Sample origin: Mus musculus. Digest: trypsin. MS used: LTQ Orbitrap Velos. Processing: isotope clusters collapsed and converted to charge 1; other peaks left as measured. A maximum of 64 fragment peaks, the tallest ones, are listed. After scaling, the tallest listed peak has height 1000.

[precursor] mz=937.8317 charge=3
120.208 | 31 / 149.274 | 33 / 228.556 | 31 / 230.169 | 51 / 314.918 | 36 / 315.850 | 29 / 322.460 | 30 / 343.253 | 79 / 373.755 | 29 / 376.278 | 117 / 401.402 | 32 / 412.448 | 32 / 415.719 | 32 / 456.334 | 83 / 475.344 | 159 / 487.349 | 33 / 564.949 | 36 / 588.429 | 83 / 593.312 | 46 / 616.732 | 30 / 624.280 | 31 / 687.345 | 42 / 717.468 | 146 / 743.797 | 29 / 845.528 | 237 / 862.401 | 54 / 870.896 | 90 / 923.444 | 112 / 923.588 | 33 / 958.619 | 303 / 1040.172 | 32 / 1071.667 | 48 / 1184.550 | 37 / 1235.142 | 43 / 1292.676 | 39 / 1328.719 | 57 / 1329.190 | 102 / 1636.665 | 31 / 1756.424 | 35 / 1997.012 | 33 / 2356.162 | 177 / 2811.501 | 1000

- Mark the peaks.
  958.619: y6 | 845.528: y5 | 475.344: y2 | 717.468: y4 | 376.278: y1 | 923.444: b9 | 870.896: b16++ | 588.429: y3 | 862.401: b16-NH3++ | 230.169: tag ion | 593.312: b5 | 1292.676: y21++ | 1184.550: b11

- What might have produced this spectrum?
  VQHDLSSGVFNNQENAIIQEIVK(tmt)
How sure: 99%
Competing matches: none

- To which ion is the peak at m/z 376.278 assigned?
  Ion y1 is the peak at m/z 376.278: the last residue (K), charge 1+.

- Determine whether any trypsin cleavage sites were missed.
  None present.

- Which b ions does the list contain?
  b5, b9, b11 and b16.

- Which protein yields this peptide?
  Potassium/sodium hyperpolarization-activated cyclic nucleotide-gated channel 2 (Hcn2, O88703), residues 647 to 669.